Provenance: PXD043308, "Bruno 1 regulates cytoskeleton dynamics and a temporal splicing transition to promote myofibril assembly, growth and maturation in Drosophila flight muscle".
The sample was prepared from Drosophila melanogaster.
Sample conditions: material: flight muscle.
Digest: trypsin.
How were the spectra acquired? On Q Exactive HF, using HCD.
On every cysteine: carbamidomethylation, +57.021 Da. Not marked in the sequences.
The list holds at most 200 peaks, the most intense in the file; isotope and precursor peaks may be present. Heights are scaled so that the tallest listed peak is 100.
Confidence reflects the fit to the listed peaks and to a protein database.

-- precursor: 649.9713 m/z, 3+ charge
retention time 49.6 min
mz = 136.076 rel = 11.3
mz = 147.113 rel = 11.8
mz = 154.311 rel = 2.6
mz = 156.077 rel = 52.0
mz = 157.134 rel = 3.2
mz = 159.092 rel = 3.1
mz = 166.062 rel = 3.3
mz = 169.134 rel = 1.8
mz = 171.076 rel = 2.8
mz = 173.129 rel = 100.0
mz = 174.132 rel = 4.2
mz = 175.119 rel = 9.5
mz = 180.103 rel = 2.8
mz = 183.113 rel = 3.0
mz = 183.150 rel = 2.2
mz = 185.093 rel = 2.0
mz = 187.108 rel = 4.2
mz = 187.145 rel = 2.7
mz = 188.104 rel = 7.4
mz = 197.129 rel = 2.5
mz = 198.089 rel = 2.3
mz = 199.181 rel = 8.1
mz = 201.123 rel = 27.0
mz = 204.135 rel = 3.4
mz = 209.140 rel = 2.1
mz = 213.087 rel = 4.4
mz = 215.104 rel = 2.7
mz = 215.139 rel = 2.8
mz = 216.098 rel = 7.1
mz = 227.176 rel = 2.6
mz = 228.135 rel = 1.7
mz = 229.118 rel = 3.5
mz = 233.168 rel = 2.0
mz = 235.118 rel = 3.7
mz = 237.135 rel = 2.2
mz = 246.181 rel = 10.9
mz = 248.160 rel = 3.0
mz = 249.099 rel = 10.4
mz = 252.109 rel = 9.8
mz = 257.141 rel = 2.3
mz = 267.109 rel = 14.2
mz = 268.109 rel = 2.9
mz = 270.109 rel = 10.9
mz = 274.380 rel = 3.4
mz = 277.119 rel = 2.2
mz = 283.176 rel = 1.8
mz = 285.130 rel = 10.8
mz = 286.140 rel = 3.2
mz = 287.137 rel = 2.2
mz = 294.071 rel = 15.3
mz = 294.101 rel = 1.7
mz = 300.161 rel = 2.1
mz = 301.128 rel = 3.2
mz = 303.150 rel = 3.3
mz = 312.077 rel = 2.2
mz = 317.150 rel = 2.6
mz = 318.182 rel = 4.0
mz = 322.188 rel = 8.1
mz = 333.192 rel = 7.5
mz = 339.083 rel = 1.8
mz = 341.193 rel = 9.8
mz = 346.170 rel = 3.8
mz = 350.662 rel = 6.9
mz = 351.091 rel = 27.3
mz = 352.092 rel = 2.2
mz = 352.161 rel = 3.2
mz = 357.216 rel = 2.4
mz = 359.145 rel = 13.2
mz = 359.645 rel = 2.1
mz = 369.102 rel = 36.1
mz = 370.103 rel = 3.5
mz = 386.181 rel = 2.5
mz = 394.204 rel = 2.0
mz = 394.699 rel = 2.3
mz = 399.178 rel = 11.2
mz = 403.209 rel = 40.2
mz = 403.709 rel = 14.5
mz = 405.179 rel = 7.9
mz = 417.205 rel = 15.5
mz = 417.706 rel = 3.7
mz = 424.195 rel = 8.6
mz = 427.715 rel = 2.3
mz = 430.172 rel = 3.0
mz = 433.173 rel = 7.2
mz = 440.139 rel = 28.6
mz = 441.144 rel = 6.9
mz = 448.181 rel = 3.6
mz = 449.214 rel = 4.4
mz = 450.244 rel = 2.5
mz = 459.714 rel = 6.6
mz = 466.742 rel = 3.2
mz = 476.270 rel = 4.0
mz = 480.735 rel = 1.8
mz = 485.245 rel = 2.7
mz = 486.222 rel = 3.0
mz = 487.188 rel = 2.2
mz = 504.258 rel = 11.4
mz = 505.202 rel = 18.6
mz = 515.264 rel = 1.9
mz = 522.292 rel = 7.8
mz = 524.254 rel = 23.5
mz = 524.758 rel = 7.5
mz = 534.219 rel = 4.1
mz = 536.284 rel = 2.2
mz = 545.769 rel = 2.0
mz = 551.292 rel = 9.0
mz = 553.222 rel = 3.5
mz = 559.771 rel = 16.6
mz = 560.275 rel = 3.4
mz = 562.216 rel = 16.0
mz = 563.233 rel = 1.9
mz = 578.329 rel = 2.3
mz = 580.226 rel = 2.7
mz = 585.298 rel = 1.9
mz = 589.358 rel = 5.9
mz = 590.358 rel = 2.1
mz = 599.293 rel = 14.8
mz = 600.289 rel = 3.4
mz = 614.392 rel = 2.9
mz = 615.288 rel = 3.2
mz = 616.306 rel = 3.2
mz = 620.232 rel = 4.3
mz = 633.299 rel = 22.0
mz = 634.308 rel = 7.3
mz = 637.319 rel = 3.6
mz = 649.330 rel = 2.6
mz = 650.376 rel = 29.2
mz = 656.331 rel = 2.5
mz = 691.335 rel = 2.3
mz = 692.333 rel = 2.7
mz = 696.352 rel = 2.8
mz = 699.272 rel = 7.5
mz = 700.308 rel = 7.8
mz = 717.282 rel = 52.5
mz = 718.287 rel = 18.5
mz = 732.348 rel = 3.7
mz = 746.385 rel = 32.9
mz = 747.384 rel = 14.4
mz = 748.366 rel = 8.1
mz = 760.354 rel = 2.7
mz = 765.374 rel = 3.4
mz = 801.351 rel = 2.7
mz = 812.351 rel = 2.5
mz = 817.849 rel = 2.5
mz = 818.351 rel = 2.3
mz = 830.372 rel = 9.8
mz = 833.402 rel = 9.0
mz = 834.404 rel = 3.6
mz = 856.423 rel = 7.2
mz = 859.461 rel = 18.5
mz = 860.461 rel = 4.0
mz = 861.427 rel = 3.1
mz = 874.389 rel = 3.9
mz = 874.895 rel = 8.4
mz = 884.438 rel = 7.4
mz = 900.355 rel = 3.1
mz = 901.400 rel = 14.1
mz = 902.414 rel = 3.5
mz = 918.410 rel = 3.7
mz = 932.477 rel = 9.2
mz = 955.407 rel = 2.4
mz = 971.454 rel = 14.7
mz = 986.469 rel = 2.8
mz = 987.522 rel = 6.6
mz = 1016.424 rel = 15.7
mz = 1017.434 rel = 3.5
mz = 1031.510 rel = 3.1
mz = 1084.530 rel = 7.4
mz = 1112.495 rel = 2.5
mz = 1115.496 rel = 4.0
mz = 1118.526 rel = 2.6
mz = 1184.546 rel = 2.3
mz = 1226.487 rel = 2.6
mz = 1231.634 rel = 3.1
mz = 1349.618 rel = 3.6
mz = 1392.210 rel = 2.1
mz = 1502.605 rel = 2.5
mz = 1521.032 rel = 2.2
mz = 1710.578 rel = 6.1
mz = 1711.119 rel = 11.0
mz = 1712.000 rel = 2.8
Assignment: SLFHNPHVN(deam)ALPDGYEH (prob. 99%)
PTMs: deamidation on N9
Formula: C88H122N24O27
Backbone bonds with an ion: 13 of 16
Source protein: Levy, isoform A (levy, Q9W1N3)
Position in protein: 93-109
Species: Drosophila melanogaster
Precursor neutral mass: 1946.892 Da
Fragment ions:
ion	m/z
y1+	156.077
y3+	448.181
y4+	505.202
y5+	620.232
y6+	717.282
y6++	359.145
y7+	830.372
y8+	901.400
y9+	1016.424
y10+	1115.496
y12+	1349.618
y15++	874.389
b2+	201.123
b4+	485.245
b5+	599.293
b6+	696.352
b7+	833.402
b7++	417.205
b8+	932.477
b8++	466.742
b9++	524.254
b10+	1118.526
b10++	559.771
b11+	1231.634
b11++	616.306
y2-H2O+	267.109
y3-H2O+	430.172
y4-H2O+	487.188
y6-H2O+	699.272
y7-H2O+	812.351
b2-H2O+	183.113
b12-NH3++	656.331
a2+	173.129
int(PD-CO)	185.093
int(VN(deam)-CO)	187.108
int(HV-CO)	209.140
int(PD)	213.087
int(VN(deam))	215.104
int(PH)	235.118
int(HV)	237.135
int(HN)	252.109
int(PDG)	270.109
int(VN(deam)A)	286.140
int(HVN(deam))	352.161
int(FHN)	399.178
int(PDGY)	433.173
int(PHVN(deam))	449.214
int(HNPH)	486.222
int(PDGYE)	562.216
immonium Y	136.076
a2+ 13C	174.132
y2-H2O+ 13C	268.109
y6++ 13C	359.645
b7++ 13C	417.706
b9++ 13C	524.758
b10++ 13C	560.275
y6+ 13C	718.287
b7+ 13C	834.404
y9+ 13C	1017.434